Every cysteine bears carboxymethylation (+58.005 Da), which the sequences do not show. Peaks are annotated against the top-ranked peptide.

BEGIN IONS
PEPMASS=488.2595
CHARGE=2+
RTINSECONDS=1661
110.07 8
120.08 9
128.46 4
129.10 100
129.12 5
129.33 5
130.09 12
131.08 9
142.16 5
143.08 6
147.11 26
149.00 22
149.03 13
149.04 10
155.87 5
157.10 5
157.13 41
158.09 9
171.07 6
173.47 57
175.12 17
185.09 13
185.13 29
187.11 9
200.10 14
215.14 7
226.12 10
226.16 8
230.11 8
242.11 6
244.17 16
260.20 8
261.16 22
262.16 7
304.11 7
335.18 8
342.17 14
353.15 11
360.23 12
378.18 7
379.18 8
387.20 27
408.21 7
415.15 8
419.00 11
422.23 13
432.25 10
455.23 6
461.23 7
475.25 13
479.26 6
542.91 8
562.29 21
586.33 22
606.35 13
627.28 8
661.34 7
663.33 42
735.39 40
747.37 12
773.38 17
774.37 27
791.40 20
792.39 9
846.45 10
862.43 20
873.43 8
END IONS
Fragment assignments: 129.10 y1-H2O | 130.09 y1-NH3 | 147.11 y1 | 157.13 a2 | 185.13 b2 | 261.16 y2 | 304.11 int. TSD | 360.23 y3 | 387.20 y7-H2O 2+ | 475.25 y4 | 479.26 prec-H2O 2+ | 562.29 y5 | 663.33 y6 | 773.38 y7-H2O | 774.37 y7-NH3 | 791.40 y7 | 862.43 y8
Ranked matches:
- LAQTSDVNK 99%
Mods: none | Elemental formula: C40H70N12O16 | Precursor mass error: +1.2 ppm | Share of listed intensity explained: 45% | Backbone bonds with an ion: 8 of 8 | Source protein: Rho GTPase-activating protein 17 (ARHGAP17, Q68EM7) | Protein positions: 385-393 | Precursor neutral mass: 974.504 Da | Order not shown by the fragments: none

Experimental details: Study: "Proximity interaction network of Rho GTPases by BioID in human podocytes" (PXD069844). Source organism: Homo sapiens. Proteins were proteolysed with trypsin. Instrument for these spectra: Orbitrap Fusion.